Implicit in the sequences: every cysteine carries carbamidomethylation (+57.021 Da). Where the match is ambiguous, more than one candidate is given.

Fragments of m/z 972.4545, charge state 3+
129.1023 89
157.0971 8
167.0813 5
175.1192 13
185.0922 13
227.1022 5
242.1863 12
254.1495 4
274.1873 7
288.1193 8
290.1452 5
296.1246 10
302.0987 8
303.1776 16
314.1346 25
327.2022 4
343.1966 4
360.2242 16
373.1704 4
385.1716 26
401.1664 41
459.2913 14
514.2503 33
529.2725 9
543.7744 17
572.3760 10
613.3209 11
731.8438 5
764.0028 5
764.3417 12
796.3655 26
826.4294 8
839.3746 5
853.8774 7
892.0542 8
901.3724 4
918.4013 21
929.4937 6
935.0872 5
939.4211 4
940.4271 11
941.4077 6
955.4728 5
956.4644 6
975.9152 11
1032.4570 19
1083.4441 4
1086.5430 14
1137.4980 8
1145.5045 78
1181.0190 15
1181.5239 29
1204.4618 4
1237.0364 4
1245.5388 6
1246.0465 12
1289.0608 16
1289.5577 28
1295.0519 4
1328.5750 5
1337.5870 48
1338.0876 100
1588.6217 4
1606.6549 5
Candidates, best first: {"LKPSEAPELDEDEGFGDWSQRPEQR": "very strong, 99%"}
Mods: none | Error: +1.6 ppm | Explained intensity: 61% | Bond coverage: 15 of 24 | Protein: Lymphocyte-specific protein 1 (LSP1, P33241) | Position in protein: 67-91 | Measured neutral mass: 2914.342 Da | Order not fixed by the main ion series: L1-K2, P7-E8, G14-D17, W18-R21, P22-E23
Peak annotations:
- y1, 175.1192
- y2, 303.1776
- y4, 529.2725
- y8, 1086.5430
- y8²⁺, 543.7744
- y12²⁺, 731.8438
- y13²⁺, 796.3655
- y14²⁺, 853.8774
- y15²⁺, 918.4013
- y16²⁺, 975.9152
- y17²⁺, 1032.4570
- y19²⁺, 1145.5045
- y20²⁺, 1181.0190
- y21²⁺, 1245.5388
- y22²⁺, 1289.0608
- y23²⁺, 1337.5870
- y23³⁺, 892.0542
- b2, 242.1863
- y21-NH3²⁺, 1237.0364
- y23-H2O²⁺, 1328.5750
- SEA internal, 288.1193
- PSE-H2O internal, 296.1246
- DEG internal, 302.0987
- PSE internal, 314.1346
- PSEA internal, 385.1716
- y20²⁺ 13C, 1181.5239
- y21²⁺ 13C, 1246.0465
- y22²⁺ 13C, 1289.5577
- y23²⁺ 13C, 1338.0876

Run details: The material is from Homo sapiens. The sample: clinical group: histologically normal; time: adult; material: natural killer cells; extract: basic reversed-phase peptide fractionation; method: basic reversed-phase fractionation, LTQ Orbitrap Elite; fraction: 21. The spectra were recorded with HCD fragmentation.